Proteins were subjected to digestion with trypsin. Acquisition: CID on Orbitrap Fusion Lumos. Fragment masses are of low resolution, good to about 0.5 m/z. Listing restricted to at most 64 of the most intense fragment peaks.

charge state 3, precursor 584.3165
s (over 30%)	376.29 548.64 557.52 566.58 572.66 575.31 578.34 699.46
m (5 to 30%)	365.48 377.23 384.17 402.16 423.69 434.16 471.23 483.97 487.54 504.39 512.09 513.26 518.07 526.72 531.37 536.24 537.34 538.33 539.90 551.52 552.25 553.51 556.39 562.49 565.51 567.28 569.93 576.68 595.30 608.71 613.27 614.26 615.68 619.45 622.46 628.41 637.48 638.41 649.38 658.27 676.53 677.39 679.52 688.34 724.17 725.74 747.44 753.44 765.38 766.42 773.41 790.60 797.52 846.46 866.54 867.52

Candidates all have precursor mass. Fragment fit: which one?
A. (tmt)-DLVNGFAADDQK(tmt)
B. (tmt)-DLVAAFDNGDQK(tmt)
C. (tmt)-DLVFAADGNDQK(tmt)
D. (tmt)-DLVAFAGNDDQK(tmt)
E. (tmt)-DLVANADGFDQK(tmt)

B
Matches among the b and y ions: 5 for A, 11 for B, 6 for C, 7 for D and 8 for E.

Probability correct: 99%
Fragment matches: y1 376.29; y2 504.39; y3 619.45; y8++ 562.49; b3 557.52; b4 628.41; b5 699.46; b6 846.46; b8++ 538.33; b9++ 566.58; b11++ 688.34; y5-NH3 773.41; p-H2O+++ 578.34; y1 iso1 377.23